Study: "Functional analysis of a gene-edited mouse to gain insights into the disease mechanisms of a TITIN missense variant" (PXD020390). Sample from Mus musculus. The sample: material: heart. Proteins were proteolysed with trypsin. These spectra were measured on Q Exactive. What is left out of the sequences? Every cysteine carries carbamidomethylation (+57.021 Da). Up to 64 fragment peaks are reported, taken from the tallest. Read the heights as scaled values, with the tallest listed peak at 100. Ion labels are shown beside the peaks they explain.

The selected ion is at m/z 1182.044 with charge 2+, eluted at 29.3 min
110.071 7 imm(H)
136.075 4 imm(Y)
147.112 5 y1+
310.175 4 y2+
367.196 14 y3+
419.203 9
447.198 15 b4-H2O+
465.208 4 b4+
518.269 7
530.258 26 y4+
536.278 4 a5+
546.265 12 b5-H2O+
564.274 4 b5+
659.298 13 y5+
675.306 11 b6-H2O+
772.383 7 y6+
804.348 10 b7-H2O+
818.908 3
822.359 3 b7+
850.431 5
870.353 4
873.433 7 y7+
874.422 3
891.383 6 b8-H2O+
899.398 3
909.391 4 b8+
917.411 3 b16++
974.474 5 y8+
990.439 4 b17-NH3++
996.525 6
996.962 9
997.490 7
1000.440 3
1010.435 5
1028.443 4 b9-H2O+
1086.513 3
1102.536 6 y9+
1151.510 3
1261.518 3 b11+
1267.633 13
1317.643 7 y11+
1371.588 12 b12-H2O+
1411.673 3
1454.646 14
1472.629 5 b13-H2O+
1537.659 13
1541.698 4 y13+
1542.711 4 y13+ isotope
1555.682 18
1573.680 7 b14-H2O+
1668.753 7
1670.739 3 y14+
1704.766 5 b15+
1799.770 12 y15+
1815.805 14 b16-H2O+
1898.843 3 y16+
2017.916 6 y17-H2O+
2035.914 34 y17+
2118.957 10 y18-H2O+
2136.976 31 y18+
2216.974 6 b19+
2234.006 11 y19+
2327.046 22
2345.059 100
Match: EPTHVEESHSQQTTLEYGYK
Match confidence: 0.99
Close rivals: none in contention
Mods: none | Chemical formula: C102H151N27O38 | Monoisotopic mass: 2362.0713 Da | Explained intensity: 58% | Bonds covered: 18 of 19 | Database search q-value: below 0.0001 | Source protein: Titin (Ttn, A2ASS6) | Position in protein: 720-739 | Organism: Mus musculus | Stretches of unproven order: S10-Q11